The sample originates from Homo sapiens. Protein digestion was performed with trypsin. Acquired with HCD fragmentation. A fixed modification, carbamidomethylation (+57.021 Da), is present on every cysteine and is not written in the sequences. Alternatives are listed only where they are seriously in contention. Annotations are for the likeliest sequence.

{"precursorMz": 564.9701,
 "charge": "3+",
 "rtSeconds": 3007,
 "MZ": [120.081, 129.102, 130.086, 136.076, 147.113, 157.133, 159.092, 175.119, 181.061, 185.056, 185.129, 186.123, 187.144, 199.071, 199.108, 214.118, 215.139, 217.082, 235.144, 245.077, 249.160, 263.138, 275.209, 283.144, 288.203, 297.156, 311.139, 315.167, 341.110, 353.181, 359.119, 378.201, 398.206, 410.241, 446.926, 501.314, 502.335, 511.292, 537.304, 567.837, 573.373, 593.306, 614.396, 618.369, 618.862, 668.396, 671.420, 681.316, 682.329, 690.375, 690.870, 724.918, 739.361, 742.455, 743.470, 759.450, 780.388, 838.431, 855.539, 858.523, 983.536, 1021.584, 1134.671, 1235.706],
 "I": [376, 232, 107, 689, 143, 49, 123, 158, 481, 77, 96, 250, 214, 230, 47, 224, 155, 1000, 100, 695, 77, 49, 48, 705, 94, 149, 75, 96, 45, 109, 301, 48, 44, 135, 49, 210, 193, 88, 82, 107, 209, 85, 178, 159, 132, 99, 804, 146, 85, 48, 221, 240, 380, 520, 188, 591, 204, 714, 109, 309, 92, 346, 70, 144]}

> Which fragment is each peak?
129.102 y1-H2O, 130.086 y1-NH3, 136.076 immonium Y, 147.113 y1, 159.092 immonium W, 217.082 a2, 245.077 b2, 275.209 y2, 297.156 int(NVT-H2O), 315.167 int(NVT), 341.110 b3-H2O, 359.119 b3, 378.201 int(TLY), 502.335 y4, 511.292 y8++, 567.837 y9++, 573.373 y5, 618.369 y10++, 724.918 y12++, 759.450 y6, 858.523 y7, 1021.584 y8, 1134.671 y9, 1235.706 y10

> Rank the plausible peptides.
DENVTLYVWANLKK, 0.99

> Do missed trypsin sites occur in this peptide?
Count: 1. Location: after K13.

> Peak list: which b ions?
b2 and b3.

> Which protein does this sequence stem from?
Dynein axonemal intermediate chain 7 (DNAI7, Q6TDU7), residues 208 to 221.

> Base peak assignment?
The peak at m/z 217.082 is a2: the first 2 residues (DE), charge 1+, minus CO.